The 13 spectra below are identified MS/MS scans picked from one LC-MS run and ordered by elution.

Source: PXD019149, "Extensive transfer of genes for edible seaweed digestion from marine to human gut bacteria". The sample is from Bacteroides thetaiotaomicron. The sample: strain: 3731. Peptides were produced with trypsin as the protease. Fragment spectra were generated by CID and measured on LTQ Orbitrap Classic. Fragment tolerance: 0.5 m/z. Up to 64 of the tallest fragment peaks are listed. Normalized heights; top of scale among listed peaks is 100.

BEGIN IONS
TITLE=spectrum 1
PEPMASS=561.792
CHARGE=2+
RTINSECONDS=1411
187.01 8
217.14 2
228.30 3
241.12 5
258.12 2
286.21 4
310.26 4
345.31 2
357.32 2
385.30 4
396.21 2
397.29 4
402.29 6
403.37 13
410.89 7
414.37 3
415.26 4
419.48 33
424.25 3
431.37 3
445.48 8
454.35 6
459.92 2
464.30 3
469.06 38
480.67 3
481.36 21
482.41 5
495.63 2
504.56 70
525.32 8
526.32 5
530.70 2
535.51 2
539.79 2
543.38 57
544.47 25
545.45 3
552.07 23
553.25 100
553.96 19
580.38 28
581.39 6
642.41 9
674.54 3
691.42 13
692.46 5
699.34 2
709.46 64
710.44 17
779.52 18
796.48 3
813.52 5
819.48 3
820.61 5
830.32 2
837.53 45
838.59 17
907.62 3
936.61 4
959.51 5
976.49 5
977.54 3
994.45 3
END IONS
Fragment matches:
310.26 → y2 +YK
424.25 → y3 +N
481.36 → y4 +G
580.38 → y5 +V
709.46 → y6 +E
837.53 → y7 +K
419.48 → y7 2+
936.61 → y8 +V
469.06 → y8 2+
504.56 → y9 2+ +A
187.01 → b2 +DA
286.21 → b3 +V
414.37 → b4 +K
543.38 → b5 +E
642.41 → b6 +V
699.34 → b7 +G
813.52 → b8 +N
976.49 → b9 +Y
464.30 → y4-NH3
691.42 → y6-H2O
819.48 → y7-H2O
396.21 → b4-H2O
397.29 → b4-NH3
525.32 → b5-H2O
796.48 → b8-NH3
959.51 → b9-NH3
258.12 → a3
553.25 → prec-H2O 2+
482.41 → y4 M+1
544.47 → b5 M+1
581.39 → y5 M+1
710.44 → y6 M+1
838.59 → y7 M+1
977.54 → b9 M+1
Peptide call: DAVKEVGNYK [0.99]
Modifications: none | Formula: C49H79N13O17 | Calculated mass: 1121.5717 Da | Organism: Bacteroides thetaiotaomicron | Stretches of unproven order: none

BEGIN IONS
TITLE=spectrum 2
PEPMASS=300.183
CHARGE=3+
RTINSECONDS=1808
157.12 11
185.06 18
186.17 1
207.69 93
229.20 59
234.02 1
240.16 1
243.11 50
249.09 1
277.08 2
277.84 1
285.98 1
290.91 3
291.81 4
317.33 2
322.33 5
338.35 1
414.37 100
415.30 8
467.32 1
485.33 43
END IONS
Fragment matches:
317.33 → y3 +GLK
207.69 → y4 2+ +P
485.33 → b5
243.11 → b5 2+
291.81 → b6 2+ +P
414.37 → y4 or y8 2+
Peptide call: AKDGIPGLK [0.90]
Modifications: none | Formula: C40H71N11O12 | Calculated mass: 897.5284 Da | Stretches of unproven order: A1-I5, G7-K9

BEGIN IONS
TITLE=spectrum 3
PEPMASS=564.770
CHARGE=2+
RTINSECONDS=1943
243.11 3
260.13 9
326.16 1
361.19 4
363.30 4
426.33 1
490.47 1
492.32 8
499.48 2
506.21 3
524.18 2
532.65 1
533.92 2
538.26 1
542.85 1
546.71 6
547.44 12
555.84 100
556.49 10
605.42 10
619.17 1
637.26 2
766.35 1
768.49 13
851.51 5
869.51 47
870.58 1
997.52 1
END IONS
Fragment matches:
363.30 → y3 +TSR
492.32 → y4 +E
605.42 → y5 +I
768.49 → y6 +Y
869.51 → y7 +T
499.48 → y8 2+ +Q
260.13 → b2 +MQ
361.19 → b3 +T
766.35 → b6 +YIE
851.51 → y7-H2O
243.11 → b2-NH3
506.21 → b4-H2O
555.84 → prec-H2O 2+
870.58 → y7 M+1
Peptide call: MQTYIETSR [0.99]
Modifications: none | Formula: C47H77N13O17S | Calculated mass: 1127.5281 Da | Stretches of unproven order: T7-R9

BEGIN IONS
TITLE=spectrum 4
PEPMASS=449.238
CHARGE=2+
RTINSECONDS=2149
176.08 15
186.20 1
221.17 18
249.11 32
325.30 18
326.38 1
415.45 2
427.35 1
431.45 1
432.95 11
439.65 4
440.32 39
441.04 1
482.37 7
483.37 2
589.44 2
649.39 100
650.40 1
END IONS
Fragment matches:
649.39 → y5
325.30 → y5 2+
249.11 → b2 +FT
221.17 → a2
440.32 → prec-H2O 2+
650.40 → y5 M+1
Peptide call: FTPIYEK [0.85]
Modifications: none | Formula: C44H64N8O12 | Calculated mass: 896.4644 Da | Stretches of unproven order: F1-T2, P3-K7

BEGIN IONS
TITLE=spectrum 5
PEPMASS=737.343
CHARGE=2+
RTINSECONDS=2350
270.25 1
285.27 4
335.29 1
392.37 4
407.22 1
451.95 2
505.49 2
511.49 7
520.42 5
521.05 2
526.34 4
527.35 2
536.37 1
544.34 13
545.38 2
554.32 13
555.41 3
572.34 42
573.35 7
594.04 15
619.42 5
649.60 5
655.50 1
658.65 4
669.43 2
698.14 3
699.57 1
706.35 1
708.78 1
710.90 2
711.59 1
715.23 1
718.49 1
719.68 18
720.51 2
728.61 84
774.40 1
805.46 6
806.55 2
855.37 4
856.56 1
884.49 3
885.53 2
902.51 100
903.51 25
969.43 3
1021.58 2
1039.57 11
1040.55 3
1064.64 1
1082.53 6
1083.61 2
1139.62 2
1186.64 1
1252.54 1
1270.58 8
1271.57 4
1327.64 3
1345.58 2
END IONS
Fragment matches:
392.37 → y4
505.49 → y5 +I
619.42 → y6 +N
805.46 → y8 +GE
902.51 → y9 +P
1039.57 → y10 +H
520.42 → y10 2+
594.04 → y11 2+ +F
658.65 → y12 2+ +E
572.34 → b5
669.43 → b6 +P
855.37 → b8 +GE
969.43 → b9 +N
1082.53 → b10 +I
1139.62 → b11 +G
1270.58 → b12 +M
1327.64 → b13 +G
884.49 → y9-H2O
511.49 → y10-H2O 2+
554.32 → b5-H2O
544.34 → a5
728.61 → prec-H2O 2+
555.41 → b5-H2O M+1
573.35 → b5 M+1
806.55 → y8 M+1
856.56 → b8 M+1
903.51 → y9 M+1
1040.55 → y10 M+1
1083.61 → b10 M+1
1271.57 → b12 M+1
Peptide call: GTEFHPGENIGMGK [0.99]
Modifications: none | Formula: C63H96N18O21S | Calculated mass: 1472.6718 Da | Organism: Bacteroides thetaiotaomicron | Stretches of unproven order: G1-T2, G7-E8

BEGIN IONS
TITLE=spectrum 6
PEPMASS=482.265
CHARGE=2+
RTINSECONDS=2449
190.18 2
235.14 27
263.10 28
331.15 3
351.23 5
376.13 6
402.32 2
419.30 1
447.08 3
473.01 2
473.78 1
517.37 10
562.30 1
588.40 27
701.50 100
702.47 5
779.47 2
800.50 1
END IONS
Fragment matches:
402.32 → y3 +NLR
517.37 → y4 +D
588.40 → y5 +A
701.50 → y6 +I
351.23 → y6 2+
263.10 → b2 +YV
376.13 → b3 +I
447.08 → b4 +A
562.30 → b5 +D
235.14 → a2
702.47 → y6 M+1
Peptide call: YVIADNLR [0.99]
Modifications: none | Formula: C43H70N12O13 | Calculated mass: 962.5185 Da | Stretches of unproven order: Y1-V2, N6-R8

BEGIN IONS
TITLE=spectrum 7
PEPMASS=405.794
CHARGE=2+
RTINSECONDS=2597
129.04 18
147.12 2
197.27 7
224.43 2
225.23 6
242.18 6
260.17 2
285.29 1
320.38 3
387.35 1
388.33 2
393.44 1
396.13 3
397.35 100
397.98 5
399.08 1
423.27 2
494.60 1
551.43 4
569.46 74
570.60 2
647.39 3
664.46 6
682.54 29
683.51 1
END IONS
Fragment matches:
147.12 → y1 +K
260.17 → y2 +L
569.46 → y5 +PLV
682.54 → y6 +L
551.43 → b5
664.46 → b6 +L
129.04 → y1-H2O
225.23 → b2-NH3
647.39 → b6-NH3
570.60 → y5 M+1
683.51 → y6 M+1
Peptide call: KLPLVLK [0.95]
Modifications: none | Formula: C40H75N9O8 | Calculated mass: 809.5739 Da | Stretches of unproven order: P3-V5

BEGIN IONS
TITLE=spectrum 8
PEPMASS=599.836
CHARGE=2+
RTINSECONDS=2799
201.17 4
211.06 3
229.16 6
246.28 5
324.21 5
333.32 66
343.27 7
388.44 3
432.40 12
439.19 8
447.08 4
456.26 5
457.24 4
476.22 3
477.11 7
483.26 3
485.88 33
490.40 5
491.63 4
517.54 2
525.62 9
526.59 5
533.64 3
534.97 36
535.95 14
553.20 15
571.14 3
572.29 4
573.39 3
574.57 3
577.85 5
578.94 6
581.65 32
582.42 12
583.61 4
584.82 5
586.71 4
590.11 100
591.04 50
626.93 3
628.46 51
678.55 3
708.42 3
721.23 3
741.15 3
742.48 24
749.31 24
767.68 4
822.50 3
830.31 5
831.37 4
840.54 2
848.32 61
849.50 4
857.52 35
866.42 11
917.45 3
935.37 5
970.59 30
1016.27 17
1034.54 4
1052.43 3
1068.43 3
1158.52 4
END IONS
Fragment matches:
246.28 → y2 +VK
333.32 → y3 +S
432.40 → y4 +V
628.46 → y6 +PV
742.48 → y7 +N
857.52 → y8 +D
970.59 → y9 +L
485.88 → y9 2+
457.24 → b4
866.42 → b8
840.54 → y8-NH3
211.06 → b2-H2O
324.21 → b3-H2O
439.19 → b4-H2O
553.20 → b5-H2O
749.31 → b7-H2O
1034.54 → b10-H2O
201.17 → a2
Peptide call: EVLDNPVVSVK [0.99]
Modifications: none | Formula: C53H91N13O18 | Calculated mass: 1197.6605 Da | Organism: Bacteroides thetaiotaomicron | Stretches of unproven order: E1-V2, P6-V7, V10-K11

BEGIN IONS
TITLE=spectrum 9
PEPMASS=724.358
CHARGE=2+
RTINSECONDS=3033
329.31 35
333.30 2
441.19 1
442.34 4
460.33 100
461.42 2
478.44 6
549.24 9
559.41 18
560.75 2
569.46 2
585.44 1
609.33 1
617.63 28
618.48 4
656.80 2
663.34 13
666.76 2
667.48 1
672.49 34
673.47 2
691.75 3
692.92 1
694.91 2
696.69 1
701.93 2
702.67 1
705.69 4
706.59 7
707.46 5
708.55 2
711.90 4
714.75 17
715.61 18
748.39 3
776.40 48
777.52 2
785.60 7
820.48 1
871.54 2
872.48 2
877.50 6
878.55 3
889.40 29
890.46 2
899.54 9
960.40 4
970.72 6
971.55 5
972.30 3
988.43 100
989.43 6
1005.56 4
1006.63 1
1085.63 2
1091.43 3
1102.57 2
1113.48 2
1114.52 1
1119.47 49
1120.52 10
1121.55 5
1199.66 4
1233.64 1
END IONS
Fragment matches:
329.31 → y3 +PGR
460.33 → y4 +M
559.41 → y5 +V
672.49 → y6 +L
785.60 → y7 +I
899.54 → y8 +N
970.72 → y9 +A
1085.63 → y10 +D
549.24 → b5
663.34 → b6 +N
776.40 → b7 +I
889.40 → b8 +L
988.43 → b9 +V
1119.47 → b10 +M
442.34 → y4-H2O
871.54 → b8-H2O
1102.57 → b10-NH3
748.39 → a7
715.61 → prec-H2O 2+
461.42 → y4 M+1
673.47 → y6 M+1
777.52 → b7 M+1
890.46 → b8 M+1
989.43 → b9 M+1
1120.52 → b10 M+1
Peptide call: [-17.0265]-QHNDANILVMPGR [0.99]
Modifications: cyclisation to pyroglutamate on the N-terminus | Formula: C61H98N20O19S | Calculated mass: 1446.7038 Da | Organism: Bacteroides thetaiotaomicron | Stretches of unproven order: Q1-N3, P11-R13

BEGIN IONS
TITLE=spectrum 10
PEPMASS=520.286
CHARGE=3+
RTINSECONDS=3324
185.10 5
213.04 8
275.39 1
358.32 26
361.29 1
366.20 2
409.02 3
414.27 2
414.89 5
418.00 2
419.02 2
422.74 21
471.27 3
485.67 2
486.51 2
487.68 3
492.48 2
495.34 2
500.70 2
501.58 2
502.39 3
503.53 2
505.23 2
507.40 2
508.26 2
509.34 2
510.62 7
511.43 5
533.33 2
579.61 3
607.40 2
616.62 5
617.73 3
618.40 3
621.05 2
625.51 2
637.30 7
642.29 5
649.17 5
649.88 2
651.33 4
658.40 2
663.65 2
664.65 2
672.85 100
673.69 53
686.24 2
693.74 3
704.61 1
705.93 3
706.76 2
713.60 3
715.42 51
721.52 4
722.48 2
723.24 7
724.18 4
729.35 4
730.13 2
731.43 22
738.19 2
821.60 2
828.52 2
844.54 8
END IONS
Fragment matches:
715.42 → y6
358.32 → y6 2+
828.52 → y7 +L
414.89 → y7 2+
505.23 → b4
731.43 → b6 +IL
844.54 → b7 +L
422.74 → b7 2+
Peptide call: FQQTILLPENVEK [0.99]
Modifications: none | Formula: C71H115N17O22 | Calculated mass: 1557.8403 Da | Organism: Bacteroides thetaiotaomicron | Stretches of unproven order: F1-T4, P8-K13

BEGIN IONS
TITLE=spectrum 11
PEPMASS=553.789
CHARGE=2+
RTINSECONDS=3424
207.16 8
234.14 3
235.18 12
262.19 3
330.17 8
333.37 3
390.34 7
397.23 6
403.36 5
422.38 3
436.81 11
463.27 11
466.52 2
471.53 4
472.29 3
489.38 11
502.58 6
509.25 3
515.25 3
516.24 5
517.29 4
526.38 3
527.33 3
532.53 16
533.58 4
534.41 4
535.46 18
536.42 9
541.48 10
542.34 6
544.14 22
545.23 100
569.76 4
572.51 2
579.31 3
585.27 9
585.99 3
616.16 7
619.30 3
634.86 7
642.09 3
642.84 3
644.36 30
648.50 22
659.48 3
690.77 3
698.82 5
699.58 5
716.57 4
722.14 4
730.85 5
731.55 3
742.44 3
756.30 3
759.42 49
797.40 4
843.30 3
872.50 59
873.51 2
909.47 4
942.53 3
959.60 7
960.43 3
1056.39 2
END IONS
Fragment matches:
234.14 → y2 +SK
333.37 → y3 +V
644.36 → y6 +VPD
759.42 → y7 +D
872.50 → y8 +L
436.81 → y8 2+
959.60 → y9 +S
235.18 → b2 +FS
463.27 → b4 +LD
659.48 → b6 +VP
873.51 → b8 +DV
527.33 → y5-H2O
742.44 → y7-NH3
330.17 → b3-H2O
756.30 → b7-H2O
207.16 → a2
Peptide call: FSLDVPDVSK [0.99]
Modifications: none | Formula: C50H79N11O17 | Calculated mass: 1105.5655 Da | Stretches of unproven order: V5-P6, S9-K10

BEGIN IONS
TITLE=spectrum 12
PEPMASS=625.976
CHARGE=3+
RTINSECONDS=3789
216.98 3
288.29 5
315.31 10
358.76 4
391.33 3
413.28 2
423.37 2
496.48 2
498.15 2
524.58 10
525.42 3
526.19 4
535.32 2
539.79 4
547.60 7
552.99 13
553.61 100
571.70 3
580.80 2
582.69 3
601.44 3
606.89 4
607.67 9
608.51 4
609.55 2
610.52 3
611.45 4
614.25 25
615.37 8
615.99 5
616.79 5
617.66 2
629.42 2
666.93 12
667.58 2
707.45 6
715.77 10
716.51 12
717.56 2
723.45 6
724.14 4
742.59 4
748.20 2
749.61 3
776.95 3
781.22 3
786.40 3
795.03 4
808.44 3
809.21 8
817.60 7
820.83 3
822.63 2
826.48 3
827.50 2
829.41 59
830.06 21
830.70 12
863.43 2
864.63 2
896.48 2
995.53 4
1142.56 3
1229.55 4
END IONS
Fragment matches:
288.29 → y2 +IR
629.42 → y5 +PED
315.31 → y5 2+
716.51 → y6 +S
863.43 → y7 +F
666.93 → y11 2+
723.45 → y12 2+ +L
817.60 → y14 2+ +GM
795.03 → b14 2+
995.53 → b9-H2O
1142.56 → b10-H2O
1229.55 → b11-H2O
717.56 → y6 M+1
Peptide call: ELGMLPDKEFSPEDIR [0.99]
Modifications: none | Formula: C82H130N20O28S | Calculated mass: 1874.9084 Da | Stretches of unproven order: E1-L2, G3-M4, P6-E9, P12-D14, I15-R16

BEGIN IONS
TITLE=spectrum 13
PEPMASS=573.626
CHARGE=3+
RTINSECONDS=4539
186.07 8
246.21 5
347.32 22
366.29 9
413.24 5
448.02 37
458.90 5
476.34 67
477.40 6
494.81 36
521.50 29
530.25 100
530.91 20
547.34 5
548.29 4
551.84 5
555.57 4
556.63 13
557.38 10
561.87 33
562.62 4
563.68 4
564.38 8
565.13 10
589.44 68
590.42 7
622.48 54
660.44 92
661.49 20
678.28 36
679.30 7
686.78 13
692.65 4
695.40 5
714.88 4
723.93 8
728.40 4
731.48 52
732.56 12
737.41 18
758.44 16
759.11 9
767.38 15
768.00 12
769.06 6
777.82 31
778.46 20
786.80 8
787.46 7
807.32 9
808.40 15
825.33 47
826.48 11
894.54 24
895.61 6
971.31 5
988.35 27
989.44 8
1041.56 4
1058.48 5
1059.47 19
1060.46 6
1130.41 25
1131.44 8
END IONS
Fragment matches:
246.21 → y2 +VK
347.32 → y3 +T
476.34 → y4 +E
589.44 → y5 +L
660.44 → y6 +A
731.48 → y7 +A
366.29 → y7 2+
894.54 → y8 +Y
448.02 → y8 2+
723.93 → y12 2+
767.38 → y13 2+ +S
186.07 → b2 +NA
565.13 → b5 +SYE
678.28 → b6 +I
825.33 → b7 +F
413.24 → b7 2+
988.35 → b8 +Y
494.81 → b8 2+
1059.47 → b9 +A
530.25 → b9 2+
1130.41 → b10 +A
622.48 → b11 2+ +L
686.78 → b12 2+ +E
737.41 → b13 2+ +T
714.88 → y12-H2O 2+
758.44 → y13-H2O 2+
547.34 → b5-H2O
807.32 → b7-H2O
808.40 → b7-NH3
728.40 → b13-H2O 2+
777.82 → b14-H2O 2+
521.50 → y9 2+ or b9-H2O 2+
477.40 → y4 M+1
590.42 → y5 M+1
661.49 → y6 M+1
679.30 → b6 M+1
732.56 → y7 M+1
826.48 → b7 M+1
895.61 → y8 M+1
989.44 → b8 M+1
1060.46 → b9 M+1
1131.44 → b10 M+1
Peptide call: NASYEIFYAALETVK [0.99]
Modifications: none | Formula: C80H119N17O25 | Calculated mass: 1717.8563 Da | Organism: Bacteroides thetaiotaomicron | Stretches of unproven order: N1-A2, Y4-E5, V14-K15